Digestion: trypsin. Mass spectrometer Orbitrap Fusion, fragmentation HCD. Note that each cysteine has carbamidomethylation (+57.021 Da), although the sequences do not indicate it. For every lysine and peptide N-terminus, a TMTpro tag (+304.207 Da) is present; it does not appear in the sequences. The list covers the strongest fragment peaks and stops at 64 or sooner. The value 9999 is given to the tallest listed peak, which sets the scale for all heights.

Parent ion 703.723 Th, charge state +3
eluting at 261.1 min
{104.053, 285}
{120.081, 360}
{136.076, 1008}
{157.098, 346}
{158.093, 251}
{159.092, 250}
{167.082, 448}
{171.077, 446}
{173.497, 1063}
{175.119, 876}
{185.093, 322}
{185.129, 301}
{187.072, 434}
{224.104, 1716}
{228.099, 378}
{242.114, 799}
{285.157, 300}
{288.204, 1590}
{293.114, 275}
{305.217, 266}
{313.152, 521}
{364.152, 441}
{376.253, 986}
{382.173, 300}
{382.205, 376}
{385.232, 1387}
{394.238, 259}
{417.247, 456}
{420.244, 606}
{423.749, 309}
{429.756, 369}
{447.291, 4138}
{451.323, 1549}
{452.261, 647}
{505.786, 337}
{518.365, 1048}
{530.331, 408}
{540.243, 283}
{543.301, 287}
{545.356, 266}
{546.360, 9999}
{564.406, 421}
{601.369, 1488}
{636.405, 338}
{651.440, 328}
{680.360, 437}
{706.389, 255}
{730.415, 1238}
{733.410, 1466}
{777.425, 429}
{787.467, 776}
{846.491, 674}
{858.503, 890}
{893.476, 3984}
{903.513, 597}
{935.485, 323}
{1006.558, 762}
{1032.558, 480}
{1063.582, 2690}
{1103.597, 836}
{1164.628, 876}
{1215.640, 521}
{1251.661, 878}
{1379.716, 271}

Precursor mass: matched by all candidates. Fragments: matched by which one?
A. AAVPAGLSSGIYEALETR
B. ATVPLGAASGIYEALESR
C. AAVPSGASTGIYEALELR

C, which is AAVPSGASTGIYEALELR. Matched b and y ions by option: 4 for A, 2 for B and 18 for C.

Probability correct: 0.99
Assigned peaks: 136.076 -> imm Y, 157.098 -> internal PS-CO, 158.093 -> y1-NH3, 167.082 -> internal PS-H2O, 175.119 -> y1, 185.093 -> internal PS, 185.129 -> internal AL, 224.104 -> internal PSG-H2O, 242.114 -> internal PSG, 288.204 -> y2, 293.114 -> internal YE, 305.217 -> cleaved tag, 313.152 -> internal PSGA, 364.152 -> internal YEA, 376.253 -> b1, 417.247 -> y3, 447.291 -> b2, 518.365 -> a3, 530.331 -> y4, 546.360 -> b3, 601.369 -> y5, 730.415 -> y6, 787.467 -> b6, 858.503 -> b7, 893.476 -> y7, 1006.558 -> y8, 1063.582 -> y9, 1103.597 -> b10, 1164.628 -> y10, 1251.661 -> y11, 1379.716 -> y13